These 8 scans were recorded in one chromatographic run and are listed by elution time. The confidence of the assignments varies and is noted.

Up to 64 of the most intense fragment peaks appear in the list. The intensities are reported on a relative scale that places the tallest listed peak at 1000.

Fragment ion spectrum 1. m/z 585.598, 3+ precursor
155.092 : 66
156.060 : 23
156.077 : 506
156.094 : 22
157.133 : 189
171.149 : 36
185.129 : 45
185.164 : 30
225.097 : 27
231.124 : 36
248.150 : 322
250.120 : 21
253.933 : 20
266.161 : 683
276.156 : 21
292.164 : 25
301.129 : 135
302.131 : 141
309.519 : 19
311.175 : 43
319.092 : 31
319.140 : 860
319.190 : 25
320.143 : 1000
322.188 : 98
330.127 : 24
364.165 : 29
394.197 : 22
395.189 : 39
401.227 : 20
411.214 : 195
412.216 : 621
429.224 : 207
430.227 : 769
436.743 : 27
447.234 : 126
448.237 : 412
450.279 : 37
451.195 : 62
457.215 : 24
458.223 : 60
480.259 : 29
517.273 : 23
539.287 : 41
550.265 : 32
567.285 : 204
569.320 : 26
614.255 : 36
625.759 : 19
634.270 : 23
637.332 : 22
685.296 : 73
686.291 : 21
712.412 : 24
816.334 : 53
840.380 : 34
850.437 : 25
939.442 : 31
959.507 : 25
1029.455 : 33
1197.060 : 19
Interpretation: ALDTSHTNVMAYSNCK - 90%
Molecular formula: C72H115N21O26S2
Ion assignments:
m/z 250.12: y2
m/z 364.17: y3
m/z 451.20: y4
m/z 614.26: y5
m/z 685.30: y6
m/z 816.33: y7
m/z 1029.46: y9
m/z 634.27: y11++
m/z 185.13: b2
m/z 840.38: b8
m/z 939.44: b9
m/z 625.76: y11-NH3++
m/z 157.13: a2

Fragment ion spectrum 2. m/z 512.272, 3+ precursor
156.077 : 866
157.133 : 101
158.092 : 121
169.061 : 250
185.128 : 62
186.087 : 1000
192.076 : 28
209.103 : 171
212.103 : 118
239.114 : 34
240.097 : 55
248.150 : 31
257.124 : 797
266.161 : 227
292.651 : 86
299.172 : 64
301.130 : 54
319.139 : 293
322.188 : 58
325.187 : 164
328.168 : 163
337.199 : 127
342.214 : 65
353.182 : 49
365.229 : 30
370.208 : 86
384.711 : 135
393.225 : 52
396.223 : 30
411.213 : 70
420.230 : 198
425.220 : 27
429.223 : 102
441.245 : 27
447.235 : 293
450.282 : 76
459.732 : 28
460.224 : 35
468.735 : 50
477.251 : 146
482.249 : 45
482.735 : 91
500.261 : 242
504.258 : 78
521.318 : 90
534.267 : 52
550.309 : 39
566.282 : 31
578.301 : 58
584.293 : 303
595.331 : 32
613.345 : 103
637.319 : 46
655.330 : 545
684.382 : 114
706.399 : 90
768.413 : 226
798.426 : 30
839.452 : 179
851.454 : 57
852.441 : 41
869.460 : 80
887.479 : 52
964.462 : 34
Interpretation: no confident match

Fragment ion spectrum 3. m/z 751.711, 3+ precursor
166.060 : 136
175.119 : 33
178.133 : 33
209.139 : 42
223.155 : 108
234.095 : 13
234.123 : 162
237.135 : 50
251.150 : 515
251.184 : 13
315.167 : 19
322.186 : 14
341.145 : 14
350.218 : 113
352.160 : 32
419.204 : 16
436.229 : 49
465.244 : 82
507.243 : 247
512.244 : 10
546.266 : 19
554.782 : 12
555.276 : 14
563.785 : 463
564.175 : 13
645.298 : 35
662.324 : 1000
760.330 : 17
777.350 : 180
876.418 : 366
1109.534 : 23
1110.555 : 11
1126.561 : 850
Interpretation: no peptide assigned

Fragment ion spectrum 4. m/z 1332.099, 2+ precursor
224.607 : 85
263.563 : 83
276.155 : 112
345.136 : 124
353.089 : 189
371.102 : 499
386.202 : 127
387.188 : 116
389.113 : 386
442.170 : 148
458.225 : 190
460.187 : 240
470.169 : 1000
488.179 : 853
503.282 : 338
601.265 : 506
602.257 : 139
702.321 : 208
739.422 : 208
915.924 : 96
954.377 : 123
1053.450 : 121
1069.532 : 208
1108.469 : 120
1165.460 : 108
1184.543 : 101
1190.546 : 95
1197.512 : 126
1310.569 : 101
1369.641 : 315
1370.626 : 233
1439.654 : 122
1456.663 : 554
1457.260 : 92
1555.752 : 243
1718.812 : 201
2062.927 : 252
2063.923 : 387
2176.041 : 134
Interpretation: C[Pyro-carbamidomethyl]GSTVITDQYVSGQDNSEHVVQEK - 70%
Ion assignments:
m/z 276.16: y2
m/z 503.28: y4
m/z 739.42: y6
m/z 1069.53: y9
m/z 1184.54: y10
m/z 1369.64: y12
m/z 1456.66: y13
m/z 1555.75: y14
m/z 1718.81: y15
m/z 2062.93: y18
m/z 2176.04: y19
m/z 389.11: b4
m/z 488.18: b5
m/z 601.27: b6
m/z 702.32: b7
m/z 1108.47: b10
m/z 386.20: y3-H2O
m/z 387.19: y3-NH3
m/z 1439.65: y13-NH3
m/z 371.10: b4-H2O
m/z 470.17: b5-H2O
m/z 460.19: a5
m/z 458.23: ITDQ internal
m/z 2063.92: y18 isotope

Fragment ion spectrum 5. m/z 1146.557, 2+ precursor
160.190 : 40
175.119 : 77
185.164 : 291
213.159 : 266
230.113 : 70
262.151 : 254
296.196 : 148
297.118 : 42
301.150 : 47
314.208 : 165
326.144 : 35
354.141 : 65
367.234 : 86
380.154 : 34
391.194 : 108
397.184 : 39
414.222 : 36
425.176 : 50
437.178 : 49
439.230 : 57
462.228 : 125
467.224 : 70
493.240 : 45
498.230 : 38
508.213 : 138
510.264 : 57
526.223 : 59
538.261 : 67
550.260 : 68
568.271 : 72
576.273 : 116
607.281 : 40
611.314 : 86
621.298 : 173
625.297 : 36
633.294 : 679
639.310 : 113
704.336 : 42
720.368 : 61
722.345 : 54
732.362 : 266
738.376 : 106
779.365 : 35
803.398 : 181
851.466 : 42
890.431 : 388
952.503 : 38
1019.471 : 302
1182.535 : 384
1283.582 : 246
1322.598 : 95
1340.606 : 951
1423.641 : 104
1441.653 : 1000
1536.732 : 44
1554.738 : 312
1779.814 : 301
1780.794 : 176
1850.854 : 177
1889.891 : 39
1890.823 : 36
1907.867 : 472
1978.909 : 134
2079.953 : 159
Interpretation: none found

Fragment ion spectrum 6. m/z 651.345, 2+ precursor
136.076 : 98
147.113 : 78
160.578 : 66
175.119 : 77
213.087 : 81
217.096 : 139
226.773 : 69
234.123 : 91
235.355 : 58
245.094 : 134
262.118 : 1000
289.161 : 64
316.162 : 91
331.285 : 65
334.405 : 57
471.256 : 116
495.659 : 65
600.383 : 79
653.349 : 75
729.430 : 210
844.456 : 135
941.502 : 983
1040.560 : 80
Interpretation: FNVPDEVLVNR - 99%
Molecular formula: C58H92N16O18
Ion assignments:
m/z 175.12: y1
m/z 289.16: y2
m/z 600.38: y5
m/z 729.43: y6
m/z 844.46: y7
m/z 941.50: y8
m/z 471.26: y8++
m/z 1040.56: y9
m/z 262.12: b2
m/z 245.09: b2-NH3
m/z 234.12: a2
m/z 213.09: PD internal
m/z 653.35: PDEVLV internal

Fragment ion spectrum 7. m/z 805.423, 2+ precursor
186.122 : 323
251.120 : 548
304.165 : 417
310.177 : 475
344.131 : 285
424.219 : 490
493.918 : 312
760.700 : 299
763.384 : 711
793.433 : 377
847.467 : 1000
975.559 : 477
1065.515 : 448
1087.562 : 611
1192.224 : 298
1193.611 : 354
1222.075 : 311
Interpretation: KGVFLCDPLNVNYK - 90%
Molecular formula: C74H116N18O20S
Ion assignments:
m/z 310.18: y2
m/z 424.22: y3
m/z 847.47: y7
m/z 1065.52: y9
m/z 186.12: b2
m/z 763.38: b7
m/z 1087.56: b10
m/z 304.17: GVF internal

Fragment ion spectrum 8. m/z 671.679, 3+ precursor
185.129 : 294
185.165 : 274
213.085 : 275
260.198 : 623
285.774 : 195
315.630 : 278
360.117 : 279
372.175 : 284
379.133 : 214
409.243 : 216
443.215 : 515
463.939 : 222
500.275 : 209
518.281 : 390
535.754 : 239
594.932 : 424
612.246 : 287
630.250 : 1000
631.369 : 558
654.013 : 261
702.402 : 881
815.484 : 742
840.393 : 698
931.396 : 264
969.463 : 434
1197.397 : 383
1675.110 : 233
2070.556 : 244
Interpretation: D[Dehydrated]SADKMPLETQLAIEEIK - 15%; DSAD[Dehydrated]KMPLETQLAIEEIK - 15%; DS[Dehydrated]ADKMPLETQLAIEEIK - 5%
Ion assignments (top candidate):
m/z 260.20: y2
m/z 518.28: y4
m/z 631.37: y5
m/z 702.40: y6
m/z 815.48: y7
m/z 630.25: b6
m/z 315.63: b6++
m/z 840.39: b8
m/z 535.75: b10++
m/z 500.28: y4-H2O
m/z 612.25: b6-H2O
m/z 185.13: LA internal
m/z 372.18: IEE internal
m/z 443.22: AIEE internal

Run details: BioID proximity labelling in gametocytes, streptavidin enrichment of biotinylated proteins, then LC-MS/MS proteomics. Sample details: organism: Plasmodium falciparum. The protein sample was treated with trypsin for digestion. Fragmentation type: HCD.